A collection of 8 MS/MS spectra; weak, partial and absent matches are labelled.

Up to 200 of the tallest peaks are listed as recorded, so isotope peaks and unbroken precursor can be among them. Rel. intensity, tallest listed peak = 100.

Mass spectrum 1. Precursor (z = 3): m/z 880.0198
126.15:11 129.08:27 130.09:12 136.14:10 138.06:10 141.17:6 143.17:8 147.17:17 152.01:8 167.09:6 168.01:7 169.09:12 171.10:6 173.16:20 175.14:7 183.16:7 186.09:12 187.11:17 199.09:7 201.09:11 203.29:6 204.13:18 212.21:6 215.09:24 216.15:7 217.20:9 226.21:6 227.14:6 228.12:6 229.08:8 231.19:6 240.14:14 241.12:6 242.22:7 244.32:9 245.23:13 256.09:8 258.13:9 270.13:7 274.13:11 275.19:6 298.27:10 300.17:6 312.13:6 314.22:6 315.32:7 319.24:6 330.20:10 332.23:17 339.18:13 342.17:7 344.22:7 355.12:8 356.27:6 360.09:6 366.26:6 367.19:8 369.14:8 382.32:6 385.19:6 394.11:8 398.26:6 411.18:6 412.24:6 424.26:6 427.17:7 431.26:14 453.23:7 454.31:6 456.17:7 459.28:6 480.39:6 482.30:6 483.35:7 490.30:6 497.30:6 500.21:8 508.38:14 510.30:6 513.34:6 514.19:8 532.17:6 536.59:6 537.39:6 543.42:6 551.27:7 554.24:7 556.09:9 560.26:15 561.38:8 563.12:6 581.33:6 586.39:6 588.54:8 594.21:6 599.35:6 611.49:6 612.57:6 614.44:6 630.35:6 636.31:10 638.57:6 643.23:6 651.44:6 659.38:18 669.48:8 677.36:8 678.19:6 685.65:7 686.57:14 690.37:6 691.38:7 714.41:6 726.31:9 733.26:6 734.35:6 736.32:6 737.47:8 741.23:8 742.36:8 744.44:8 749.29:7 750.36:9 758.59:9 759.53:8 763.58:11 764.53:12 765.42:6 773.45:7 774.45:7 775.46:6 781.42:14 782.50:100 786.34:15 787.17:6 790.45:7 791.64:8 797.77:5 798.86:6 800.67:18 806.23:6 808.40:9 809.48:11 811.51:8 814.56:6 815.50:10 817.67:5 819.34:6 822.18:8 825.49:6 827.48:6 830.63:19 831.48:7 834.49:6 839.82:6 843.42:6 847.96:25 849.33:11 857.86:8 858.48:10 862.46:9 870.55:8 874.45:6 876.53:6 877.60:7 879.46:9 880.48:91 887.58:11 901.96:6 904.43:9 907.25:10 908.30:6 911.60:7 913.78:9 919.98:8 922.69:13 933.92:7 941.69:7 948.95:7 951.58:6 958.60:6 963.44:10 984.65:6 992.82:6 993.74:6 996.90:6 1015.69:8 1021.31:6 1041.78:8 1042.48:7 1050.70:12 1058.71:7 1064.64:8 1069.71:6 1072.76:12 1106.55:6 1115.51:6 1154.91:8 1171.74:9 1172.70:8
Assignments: 147.17: y1 | 332.23: y3 | 431.26: y4 | 560.26: y5 | 659.38: y6 | 330.20: y6²⁺ | 758.59: y7 | 887.58: y8 | 849.33: y15²⁺ | 215.09: b2 | 344.22: b3 | 669.48: b11²⁺ | 129.08: y1-H2O | 258.13: y2-NH3 | 187.11: a2
Interpretation: VDEDS(+79.97)AEDTQS(+79.97)NDGKEVVEVGQK (confidence 80%) or VDEDS(+79.97)AEDT(+79.97)QSNDGKEVVEVGQK (confidence 20%)
The site of the modification is ambiguous.

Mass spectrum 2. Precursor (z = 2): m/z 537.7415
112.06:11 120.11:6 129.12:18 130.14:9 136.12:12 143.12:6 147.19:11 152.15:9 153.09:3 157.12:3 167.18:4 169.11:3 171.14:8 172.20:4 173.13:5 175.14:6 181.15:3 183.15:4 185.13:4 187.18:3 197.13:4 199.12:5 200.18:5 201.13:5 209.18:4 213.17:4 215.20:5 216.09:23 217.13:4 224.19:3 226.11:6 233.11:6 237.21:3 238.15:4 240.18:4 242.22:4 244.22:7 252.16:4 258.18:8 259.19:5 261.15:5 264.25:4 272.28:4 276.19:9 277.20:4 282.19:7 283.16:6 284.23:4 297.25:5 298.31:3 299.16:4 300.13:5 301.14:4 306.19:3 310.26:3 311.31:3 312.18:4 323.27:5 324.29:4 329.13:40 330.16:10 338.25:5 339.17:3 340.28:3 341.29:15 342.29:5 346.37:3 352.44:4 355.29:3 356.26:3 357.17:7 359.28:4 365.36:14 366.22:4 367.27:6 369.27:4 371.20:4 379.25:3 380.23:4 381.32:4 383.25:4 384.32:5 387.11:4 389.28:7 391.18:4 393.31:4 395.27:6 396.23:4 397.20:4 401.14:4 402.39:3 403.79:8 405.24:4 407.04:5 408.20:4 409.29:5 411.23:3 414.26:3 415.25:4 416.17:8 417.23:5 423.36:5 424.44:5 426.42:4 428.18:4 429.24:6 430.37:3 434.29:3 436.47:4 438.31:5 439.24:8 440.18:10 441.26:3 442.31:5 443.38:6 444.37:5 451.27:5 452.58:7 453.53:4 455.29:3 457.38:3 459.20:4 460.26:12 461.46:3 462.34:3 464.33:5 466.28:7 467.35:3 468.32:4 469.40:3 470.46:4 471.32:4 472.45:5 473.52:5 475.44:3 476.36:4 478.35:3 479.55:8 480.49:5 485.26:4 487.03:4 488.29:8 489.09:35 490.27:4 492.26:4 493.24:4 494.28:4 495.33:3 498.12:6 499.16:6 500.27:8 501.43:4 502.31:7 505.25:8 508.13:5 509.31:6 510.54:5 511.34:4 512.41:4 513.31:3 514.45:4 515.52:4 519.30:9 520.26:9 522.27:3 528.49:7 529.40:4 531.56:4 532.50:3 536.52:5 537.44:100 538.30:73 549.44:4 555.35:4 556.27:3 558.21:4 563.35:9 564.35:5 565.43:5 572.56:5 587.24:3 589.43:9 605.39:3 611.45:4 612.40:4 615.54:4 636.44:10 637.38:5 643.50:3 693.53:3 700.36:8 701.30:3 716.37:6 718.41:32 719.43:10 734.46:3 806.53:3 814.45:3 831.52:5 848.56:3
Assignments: 147.19: y1 | 276.19: y2 | 389.28: y3 | 460.26: y4 | 589.43: y5 | 718.41: y6 | 831.52: y7 | 357.17: b2 | 129.12: y1-H2O | 216.09: a1 | 329.13: a2 | 587.24: a4 | 461.46: y4+i | 719.43: y6+i
Interpretation: Y(+79.97)IEEAIEK (confidence 99%)
PTMs: phosphorylation on Y1 | Mass error: +0.2 ppm | Bonds covered: 7 of 7

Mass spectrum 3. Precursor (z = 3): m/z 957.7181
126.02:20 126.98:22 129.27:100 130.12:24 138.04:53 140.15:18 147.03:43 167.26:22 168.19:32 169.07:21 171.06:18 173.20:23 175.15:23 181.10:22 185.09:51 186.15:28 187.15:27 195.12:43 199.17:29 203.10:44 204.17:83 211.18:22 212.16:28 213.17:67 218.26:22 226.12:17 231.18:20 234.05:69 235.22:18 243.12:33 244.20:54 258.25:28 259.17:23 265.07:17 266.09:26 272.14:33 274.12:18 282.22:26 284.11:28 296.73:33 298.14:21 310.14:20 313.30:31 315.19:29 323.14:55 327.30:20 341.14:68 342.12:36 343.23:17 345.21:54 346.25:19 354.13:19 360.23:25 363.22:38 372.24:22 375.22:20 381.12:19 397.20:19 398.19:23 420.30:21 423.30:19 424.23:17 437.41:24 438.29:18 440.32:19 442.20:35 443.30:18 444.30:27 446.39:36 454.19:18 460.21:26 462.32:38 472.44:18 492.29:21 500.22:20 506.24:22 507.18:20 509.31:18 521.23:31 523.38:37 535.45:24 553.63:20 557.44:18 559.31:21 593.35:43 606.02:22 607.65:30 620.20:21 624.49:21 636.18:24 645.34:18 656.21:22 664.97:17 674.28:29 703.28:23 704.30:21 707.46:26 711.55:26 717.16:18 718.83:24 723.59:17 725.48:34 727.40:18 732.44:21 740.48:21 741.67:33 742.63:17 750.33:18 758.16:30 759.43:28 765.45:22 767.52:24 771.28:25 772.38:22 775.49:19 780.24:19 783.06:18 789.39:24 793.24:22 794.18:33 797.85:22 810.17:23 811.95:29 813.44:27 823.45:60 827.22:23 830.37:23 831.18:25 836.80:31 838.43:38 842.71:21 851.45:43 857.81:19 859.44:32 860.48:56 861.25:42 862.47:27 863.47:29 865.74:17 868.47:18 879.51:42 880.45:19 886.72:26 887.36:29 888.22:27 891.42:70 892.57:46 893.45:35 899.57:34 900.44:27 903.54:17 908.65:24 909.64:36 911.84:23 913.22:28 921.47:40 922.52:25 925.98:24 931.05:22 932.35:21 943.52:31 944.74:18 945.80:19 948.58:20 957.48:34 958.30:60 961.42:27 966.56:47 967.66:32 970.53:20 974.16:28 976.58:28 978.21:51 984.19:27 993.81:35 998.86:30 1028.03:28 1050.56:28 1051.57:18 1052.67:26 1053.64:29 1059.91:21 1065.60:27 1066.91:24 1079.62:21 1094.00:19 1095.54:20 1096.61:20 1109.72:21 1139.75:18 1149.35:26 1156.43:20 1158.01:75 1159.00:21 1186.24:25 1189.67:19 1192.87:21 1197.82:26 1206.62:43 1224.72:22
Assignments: 147.03: y1 | 234.05: y2 | 363.22: y3 | 462.32: y4 | 593.35: y5 | 851.45: y7 | 966.56: y8 | 1095.54: y9 | 1158.01: y19²⁺ | 1206.62: y20²⁺ | 231.18: b2 | 460.21: b4 | 557.44: b5 | 203.10: a2 | 967.66: y8+i
Interpretation: ETQTPLAT(+79.97)HQSEEDEEDEEMVESK (confidence 55%) or ETQTPLATHQS(+79.97)EEDEEDEEMVESK (confidence 35%) or ETQT(+79.97)PLATHQSEEDEEDEEMVESK (confidence 5%)
The site of the modification is ambiguous.

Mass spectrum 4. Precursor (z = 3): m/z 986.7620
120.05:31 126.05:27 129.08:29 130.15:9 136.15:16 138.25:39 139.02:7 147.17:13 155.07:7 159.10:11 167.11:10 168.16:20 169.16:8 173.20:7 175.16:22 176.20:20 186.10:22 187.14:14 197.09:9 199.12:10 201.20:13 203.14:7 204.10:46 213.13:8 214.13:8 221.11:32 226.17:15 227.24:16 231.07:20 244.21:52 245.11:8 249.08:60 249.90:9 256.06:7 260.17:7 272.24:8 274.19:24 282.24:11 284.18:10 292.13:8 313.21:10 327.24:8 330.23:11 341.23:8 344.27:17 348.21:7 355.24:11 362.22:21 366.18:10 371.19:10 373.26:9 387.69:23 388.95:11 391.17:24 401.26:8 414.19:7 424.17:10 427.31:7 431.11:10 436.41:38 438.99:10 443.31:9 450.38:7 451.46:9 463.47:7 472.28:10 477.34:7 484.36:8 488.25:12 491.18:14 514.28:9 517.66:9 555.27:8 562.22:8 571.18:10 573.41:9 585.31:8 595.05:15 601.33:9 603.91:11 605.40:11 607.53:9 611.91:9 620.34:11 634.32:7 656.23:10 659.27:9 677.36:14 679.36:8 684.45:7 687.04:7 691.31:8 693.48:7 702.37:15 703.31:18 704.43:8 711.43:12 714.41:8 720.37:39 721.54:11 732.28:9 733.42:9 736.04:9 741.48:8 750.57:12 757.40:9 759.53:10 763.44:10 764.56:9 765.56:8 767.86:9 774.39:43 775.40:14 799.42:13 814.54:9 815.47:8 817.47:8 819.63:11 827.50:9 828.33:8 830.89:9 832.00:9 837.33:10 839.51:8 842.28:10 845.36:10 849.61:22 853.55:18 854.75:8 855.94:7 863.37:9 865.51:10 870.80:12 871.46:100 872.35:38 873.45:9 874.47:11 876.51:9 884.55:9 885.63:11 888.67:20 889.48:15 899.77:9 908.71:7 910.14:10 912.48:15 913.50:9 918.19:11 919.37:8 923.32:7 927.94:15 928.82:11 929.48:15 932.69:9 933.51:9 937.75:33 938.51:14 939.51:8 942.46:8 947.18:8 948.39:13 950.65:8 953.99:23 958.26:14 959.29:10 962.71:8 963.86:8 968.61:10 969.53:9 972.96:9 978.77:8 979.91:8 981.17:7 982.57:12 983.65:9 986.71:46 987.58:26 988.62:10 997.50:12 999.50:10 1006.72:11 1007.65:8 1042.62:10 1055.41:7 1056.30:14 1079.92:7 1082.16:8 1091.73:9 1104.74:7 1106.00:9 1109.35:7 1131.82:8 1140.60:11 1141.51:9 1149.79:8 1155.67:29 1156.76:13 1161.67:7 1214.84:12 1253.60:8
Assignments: 175.16: y1 | 391.17: y3 | 620.34: y6 | 677.36: y7 | 774.39: y8 | 871.46: y9 | 436.41: y9²⁺ | 999.50: y10 | 1055.41: y20²⁺ | 1140.60: y22²⁺ | 937.75: y27³⁺ | 249.08: b2 | 362.22: b3 | 477.34: b4 | 679.36: b6 | 373.26: y3-H2O | 488.25: y4-H2O | 659.27: y7-H2O | 757.40: y8-NH3 | 344.27: b3-H2O | 1149.79: b23-H3PO4²⁺ | 221.11: a2 | 120.05: imm F | 775.40: y8+i | 872.35: y9+i
Interpretation: FTIDSDAVSASSPEKES(+79.97)QQPPGGGDTDR (confidence 50%) or FTIDSDAVSASS(+79.97)PEKESQQPPGGGDTDR (confidence 40%)
The site of the modification is ambiguous.

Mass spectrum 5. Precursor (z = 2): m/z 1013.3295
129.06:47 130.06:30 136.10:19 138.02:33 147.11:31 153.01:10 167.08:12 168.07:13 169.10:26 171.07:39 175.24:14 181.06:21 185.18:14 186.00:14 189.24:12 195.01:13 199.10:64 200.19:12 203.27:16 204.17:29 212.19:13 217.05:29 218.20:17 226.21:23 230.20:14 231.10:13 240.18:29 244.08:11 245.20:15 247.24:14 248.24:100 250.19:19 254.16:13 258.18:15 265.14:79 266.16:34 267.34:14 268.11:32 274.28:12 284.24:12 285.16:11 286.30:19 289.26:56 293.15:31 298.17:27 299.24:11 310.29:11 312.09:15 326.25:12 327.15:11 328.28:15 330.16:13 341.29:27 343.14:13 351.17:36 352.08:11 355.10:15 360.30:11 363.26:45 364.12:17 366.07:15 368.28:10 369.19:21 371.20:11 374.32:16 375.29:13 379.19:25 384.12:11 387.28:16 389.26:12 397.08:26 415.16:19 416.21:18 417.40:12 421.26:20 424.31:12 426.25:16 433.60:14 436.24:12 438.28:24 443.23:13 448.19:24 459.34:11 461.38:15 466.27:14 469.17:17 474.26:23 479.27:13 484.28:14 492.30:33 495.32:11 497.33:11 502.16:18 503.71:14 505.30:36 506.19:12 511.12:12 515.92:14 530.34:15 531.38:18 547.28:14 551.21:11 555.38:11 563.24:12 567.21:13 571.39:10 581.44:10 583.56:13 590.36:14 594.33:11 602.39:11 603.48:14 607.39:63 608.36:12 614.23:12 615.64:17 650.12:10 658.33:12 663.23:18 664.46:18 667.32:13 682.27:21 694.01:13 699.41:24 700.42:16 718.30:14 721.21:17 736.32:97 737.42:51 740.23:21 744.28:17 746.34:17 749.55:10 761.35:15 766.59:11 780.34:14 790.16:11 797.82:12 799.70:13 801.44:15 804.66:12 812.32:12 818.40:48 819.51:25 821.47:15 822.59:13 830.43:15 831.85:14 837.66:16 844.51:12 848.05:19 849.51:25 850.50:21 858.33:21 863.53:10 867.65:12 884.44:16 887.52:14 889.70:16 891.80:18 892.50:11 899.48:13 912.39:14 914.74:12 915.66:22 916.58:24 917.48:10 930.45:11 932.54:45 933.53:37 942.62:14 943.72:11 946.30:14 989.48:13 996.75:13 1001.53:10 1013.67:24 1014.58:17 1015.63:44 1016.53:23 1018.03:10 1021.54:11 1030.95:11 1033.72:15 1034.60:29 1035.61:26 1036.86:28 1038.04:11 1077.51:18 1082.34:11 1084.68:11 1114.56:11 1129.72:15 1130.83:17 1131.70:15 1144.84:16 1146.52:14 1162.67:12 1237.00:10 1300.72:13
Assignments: 147.11: y1 | 248.24: y2 | 363.26: y3 | 492.30: y4 | 607.39: y5 | 736.32: y6 | 849.51: y7 | 217.05: b2 | 384.12: b3 | 932.54: y8-H3PO4 | 199.10: b2-H2O | 415.16: b4-H3PO4 | 502.16: b5-H3PO4 | 189.24: a2 | 608.36: y5+i | 737.42: y6+i
Interpretation: ESS(+79.97)EST(+79.97)NTT(+79.97)IEDEDTK (confidence 25%) or ESS(+79.97)ESTNT(+79.97)T(+79.97)IEDEDTK (confidence 10%) or ESS(+79.97)ES(+79.97)TNTT(+79.97)IEDEDTK (confidence 10%) or ESS(+79.97)EST(+79.97)NT(+79.97)TIEDEDTK (confidence 10%)
The site of the modification is ambiguous.

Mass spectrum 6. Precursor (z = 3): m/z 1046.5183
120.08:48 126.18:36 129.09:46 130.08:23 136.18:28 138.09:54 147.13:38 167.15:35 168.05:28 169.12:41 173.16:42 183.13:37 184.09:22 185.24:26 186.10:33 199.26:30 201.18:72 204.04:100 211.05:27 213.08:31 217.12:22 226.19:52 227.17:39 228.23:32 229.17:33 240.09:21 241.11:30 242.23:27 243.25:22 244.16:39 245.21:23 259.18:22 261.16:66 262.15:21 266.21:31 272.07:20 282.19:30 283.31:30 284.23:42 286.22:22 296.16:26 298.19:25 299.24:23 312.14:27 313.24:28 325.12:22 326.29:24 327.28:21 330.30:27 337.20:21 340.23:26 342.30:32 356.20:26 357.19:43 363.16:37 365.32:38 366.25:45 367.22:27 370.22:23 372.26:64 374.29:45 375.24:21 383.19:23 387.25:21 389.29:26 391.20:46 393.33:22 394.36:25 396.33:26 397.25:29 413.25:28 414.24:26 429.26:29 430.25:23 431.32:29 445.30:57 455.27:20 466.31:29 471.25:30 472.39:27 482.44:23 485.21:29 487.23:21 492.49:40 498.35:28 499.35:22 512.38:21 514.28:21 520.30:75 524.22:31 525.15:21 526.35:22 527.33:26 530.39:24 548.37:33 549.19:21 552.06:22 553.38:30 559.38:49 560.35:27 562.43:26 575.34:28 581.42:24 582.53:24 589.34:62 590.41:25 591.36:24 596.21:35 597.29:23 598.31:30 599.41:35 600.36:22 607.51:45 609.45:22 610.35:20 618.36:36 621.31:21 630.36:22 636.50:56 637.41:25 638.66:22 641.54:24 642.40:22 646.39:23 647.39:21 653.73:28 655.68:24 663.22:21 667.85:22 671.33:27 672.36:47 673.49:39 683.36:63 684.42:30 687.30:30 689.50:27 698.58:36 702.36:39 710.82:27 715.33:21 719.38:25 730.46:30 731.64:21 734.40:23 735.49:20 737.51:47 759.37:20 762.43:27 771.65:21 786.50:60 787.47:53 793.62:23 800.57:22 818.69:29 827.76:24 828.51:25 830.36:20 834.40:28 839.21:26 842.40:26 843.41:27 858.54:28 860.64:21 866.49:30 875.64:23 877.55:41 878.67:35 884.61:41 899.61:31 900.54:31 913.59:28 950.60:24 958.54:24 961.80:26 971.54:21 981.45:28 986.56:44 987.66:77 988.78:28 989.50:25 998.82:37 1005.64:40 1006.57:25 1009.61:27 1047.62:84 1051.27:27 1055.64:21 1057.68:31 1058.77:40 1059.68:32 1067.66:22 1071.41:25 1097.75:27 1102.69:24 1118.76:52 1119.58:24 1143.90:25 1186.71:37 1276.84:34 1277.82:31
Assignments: 147.13: y1 | 261.16: y2 | 374.29: y3 | 445.30: y4 | 559.38: y5 | 672.36: y6 | 786.50: y7 | 899.61: y8 | 986.56: y9 | 1057.68: y10 | 1186.71: y11 | 201.18: b2 | 298.19: b3 | 466.31: b5 | 129.09: y1-H2O | 173.16: a2 | 120.08: imm F
Interpretation: TVPPAVTGITFLSGGQS(+79.97)EEEASINLNAINK (confidence 40%) or TVPPAVTGITFLS(+79.97)GGQSEEEASINLNAINK (confidence 20%) or TVPPAVT(+79.97)GITFLSGGQSEEEASINLNAINK (confidence 15%) or TVPPAVTGIT(+79.97)FLSGGQSEEEASINLNAINK (confidence 15%)
The site of the modification is ambiguous.

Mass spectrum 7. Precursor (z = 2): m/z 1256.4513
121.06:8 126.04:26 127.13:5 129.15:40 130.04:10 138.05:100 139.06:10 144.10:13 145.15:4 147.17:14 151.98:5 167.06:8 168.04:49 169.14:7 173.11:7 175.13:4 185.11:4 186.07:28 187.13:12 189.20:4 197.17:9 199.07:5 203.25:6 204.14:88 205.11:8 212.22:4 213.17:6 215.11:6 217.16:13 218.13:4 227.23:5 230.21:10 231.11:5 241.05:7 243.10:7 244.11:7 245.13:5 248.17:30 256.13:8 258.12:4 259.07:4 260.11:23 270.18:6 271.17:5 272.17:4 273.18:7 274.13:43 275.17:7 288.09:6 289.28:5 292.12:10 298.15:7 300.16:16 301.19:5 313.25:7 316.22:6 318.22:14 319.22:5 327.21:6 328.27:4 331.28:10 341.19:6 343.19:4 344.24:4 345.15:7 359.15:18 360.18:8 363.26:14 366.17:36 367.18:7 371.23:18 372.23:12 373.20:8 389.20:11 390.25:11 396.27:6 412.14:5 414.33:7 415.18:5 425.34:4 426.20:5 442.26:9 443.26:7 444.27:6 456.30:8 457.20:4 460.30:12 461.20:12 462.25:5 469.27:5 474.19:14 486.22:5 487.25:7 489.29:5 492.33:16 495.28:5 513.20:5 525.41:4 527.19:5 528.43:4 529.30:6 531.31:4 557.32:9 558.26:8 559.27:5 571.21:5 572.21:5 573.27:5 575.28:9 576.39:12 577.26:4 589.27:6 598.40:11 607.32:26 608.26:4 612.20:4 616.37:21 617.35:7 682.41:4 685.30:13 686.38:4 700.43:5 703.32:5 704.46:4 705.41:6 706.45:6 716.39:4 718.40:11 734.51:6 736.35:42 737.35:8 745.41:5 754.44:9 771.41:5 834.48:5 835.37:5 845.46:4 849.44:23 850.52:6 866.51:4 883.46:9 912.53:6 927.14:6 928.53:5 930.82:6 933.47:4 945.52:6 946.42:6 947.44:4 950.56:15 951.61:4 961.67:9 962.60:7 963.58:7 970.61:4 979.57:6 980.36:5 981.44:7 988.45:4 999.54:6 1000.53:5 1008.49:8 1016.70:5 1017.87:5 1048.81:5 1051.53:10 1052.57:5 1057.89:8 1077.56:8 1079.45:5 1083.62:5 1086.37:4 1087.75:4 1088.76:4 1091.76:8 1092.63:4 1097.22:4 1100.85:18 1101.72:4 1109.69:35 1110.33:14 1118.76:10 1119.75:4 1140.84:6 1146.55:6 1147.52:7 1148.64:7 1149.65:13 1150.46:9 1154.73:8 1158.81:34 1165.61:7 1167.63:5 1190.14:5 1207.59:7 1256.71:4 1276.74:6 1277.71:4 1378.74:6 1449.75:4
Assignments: 147.17: y1 | 248.17: y2 | 363.26: y3 | 492.33: y4 | 607.32: y5 | 736.35: y6 | 849.44: y7 | 950.56: y8 | 1051.53: y9 | 1165.61: y10 | 260.11: b3 | 359.15: b4 | 487.25: b5 | 616.37: b6 | 129.15: y1-H2O | 230.21: y2-H2O | 474.19: y4-H2O | 589.27: y5-H2O | 718.40: y6-H2O | 933.47: y8-NH3 | 1147.52: y10-H2O | 185.11: b2-H2O | 341.19: b4-H2O | 469.27: b5-H2O | 598.40: b6-H2O | 685.30: b7-H3PO4 | 981.44: b9-H2O | 175.13: a2 | 331.28: a4 | 608.26: y5+i | 617.35: b6+i | 686.38: b7-H3PO4+i | 737.35: y6+i | 850.52: y7+i | 951.61: y8+i | 1052.57: y9+i
Interpretation: SDGVKES(+79.97)SES(+79.97)T(+79.97)NTTIEDEDTK (confidence 35%) or SDGVKES(+79.97)S(+79.97)ES(+79.97)TNTTIEDEDTK (confidence 30%) or SDGVKES(+79.97)S(+79.97)EST(+79.97)NTTIEDEDTK (confidence 20%) or SDGVKESS(+79.97)ES(+79.97)T(+79.97)NTTIEDEDTK (confidence 5%)
The site of the modification is ambiguous.

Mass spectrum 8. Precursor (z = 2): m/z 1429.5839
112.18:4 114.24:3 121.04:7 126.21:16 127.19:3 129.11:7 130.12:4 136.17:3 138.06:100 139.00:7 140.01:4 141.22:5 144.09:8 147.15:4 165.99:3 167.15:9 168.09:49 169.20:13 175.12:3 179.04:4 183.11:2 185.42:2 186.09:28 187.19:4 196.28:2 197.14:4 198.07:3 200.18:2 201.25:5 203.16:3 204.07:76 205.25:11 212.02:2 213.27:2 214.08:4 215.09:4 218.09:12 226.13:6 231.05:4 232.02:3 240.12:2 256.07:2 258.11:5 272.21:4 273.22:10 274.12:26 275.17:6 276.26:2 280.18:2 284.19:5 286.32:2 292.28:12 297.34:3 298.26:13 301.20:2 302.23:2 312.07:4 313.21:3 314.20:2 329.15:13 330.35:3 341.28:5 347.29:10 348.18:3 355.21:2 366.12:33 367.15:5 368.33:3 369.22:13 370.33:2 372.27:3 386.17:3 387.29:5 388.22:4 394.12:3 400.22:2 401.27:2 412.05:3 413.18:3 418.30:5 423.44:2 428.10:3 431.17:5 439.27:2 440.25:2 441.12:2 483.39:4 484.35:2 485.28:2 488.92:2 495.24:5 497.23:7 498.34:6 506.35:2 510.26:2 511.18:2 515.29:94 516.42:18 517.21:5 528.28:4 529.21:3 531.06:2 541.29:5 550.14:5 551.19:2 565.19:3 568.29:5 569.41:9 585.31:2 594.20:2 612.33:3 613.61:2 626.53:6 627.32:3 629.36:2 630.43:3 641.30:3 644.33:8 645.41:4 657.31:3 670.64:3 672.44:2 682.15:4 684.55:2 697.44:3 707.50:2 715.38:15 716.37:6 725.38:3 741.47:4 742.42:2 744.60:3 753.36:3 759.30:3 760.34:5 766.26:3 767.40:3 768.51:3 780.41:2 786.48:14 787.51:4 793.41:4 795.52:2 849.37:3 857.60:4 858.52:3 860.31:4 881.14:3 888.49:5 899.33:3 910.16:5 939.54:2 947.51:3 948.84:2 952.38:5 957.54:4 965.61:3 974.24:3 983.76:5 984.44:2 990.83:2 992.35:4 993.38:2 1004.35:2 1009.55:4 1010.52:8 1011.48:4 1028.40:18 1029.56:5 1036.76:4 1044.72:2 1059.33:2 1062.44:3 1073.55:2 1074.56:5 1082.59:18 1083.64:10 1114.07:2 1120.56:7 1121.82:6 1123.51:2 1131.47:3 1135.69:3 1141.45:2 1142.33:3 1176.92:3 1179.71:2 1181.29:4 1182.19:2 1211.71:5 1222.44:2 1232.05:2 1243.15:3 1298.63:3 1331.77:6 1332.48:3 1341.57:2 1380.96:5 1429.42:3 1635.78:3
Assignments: 147.15: y1 | 218.09: y2 | 347.29: y3 | 418.30: y4 | 515.29: y5 | 644.33: y6 | 715.38: y7 | 786.48: y8 | 1082.59: y11 | 1635.78: y15 | 258.11: b3 | 329.15: b4 | 759.30: b8 | 129.11: y1-H2O | 200.18: y2-H2O | 183.11: b2-H2O | 240.12: b3-H2O | 612.33: b7-H2O | 1028.40: b11-H3PO4 | 301.20: a4 | 516.42: y5+i | 645.41: y6+i | 716.37: y7+i | 787.51: y8+i | 1029.56: b11-H3PO4+i | 1083.64: y11+i
Interpretation: AEGAATEEEGT(+79.97)PKES(+79.97)EPQAAAEPAEAK (confidence 90%) or AEGAAT(+79.97)EEEGTPKES(+79.97)EPQAAAEPAEAK (confidence 10%)
The site of the modification is ambiguous.
PTMs: phosphorylation on T11 and phosphorylation on S15 | Mass error: -1.7 ppm | Bonds covered: 13 of 26

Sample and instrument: The specimen is from Homo sapiens. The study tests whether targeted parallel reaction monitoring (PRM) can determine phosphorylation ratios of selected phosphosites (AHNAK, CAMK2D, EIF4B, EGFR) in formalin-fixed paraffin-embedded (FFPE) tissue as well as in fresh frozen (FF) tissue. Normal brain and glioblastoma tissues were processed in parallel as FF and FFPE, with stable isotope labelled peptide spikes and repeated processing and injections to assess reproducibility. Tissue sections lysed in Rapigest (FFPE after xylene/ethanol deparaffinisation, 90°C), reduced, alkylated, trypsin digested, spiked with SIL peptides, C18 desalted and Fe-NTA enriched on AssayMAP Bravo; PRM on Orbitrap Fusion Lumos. Instrument = Orbitrap Fusion Lumos. Low-resolution MS/MS; allow 0.5 m/z on fragment masses.